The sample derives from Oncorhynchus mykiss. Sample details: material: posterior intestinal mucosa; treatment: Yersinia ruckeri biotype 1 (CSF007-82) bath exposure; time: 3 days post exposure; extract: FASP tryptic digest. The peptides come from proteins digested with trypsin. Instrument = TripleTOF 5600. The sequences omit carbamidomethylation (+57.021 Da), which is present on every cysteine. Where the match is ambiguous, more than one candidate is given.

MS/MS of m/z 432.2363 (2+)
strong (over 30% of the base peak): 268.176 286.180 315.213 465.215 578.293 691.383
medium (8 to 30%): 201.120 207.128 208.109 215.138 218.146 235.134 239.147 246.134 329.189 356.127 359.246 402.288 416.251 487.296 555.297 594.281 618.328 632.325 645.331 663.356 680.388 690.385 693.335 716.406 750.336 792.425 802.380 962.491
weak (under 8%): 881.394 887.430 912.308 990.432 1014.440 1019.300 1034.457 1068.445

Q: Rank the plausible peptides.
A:
* ATLLGTCK (very likely)

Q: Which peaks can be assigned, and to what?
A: 286.180 = b3+, 465.215 = y4+, 578.293 = y5+, 691.383 = y6+, 792.425 = y7+